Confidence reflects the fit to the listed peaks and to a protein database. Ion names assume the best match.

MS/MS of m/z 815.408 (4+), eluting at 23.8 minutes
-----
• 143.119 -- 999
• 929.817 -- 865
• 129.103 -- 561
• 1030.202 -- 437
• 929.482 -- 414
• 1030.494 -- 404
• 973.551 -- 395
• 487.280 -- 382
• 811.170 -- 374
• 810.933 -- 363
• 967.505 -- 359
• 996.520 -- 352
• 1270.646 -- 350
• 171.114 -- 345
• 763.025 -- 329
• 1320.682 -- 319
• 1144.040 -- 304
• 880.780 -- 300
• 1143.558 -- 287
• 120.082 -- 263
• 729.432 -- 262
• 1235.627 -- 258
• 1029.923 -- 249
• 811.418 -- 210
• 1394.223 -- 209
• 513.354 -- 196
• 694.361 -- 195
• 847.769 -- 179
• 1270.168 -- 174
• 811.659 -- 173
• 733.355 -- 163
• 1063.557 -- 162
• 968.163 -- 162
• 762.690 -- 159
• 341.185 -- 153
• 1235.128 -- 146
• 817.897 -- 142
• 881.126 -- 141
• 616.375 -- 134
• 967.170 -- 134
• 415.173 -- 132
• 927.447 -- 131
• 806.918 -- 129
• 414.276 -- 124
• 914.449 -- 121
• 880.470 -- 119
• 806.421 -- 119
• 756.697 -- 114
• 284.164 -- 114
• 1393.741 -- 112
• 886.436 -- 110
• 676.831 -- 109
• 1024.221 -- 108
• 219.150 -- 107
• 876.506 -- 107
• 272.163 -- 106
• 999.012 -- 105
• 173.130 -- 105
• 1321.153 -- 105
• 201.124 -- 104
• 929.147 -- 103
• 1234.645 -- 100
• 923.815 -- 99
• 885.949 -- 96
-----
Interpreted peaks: 513.354 (y4), 729.432 (y6 +SE), 876.506 (y7 +F), 973.551 (y8 +P), 487.280 (y8 2+), 694.361 (y12 2+), 733.355 (b12 2+), 762.690 (b20 3+), 129.103 (y1-H2O), 927.447 (b16-H2O 2+), 120.082 (immonium F), 763.025 (b20 3+ 13C)
Leading candidate: ALTFHDRFEPHNPAHTPMADPFSEPLRK [0.60]

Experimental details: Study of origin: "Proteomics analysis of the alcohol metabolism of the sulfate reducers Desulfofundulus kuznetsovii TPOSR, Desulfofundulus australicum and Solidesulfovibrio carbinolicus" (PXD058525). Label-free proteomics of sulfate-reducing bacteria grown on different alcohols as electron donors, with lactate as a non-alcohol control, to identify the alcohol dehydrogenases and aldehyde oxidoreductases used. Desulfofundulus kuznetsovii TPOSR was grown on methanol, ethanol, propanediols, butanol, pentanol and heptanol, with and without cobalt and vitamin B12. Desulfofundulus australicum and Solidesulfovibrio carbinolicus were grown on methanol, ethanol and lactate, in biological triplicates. Experimental condition: material: cells; genotype: wild type; treatment: electron donor: ethanol; dose: 20 mM; medium: sulfate basal medium with cobalt and vitamin B12; time: mid-exponential phase. Proteolysis: trypsin. Fragmentation: HCD; instrument: Orbitrap Exploris 480.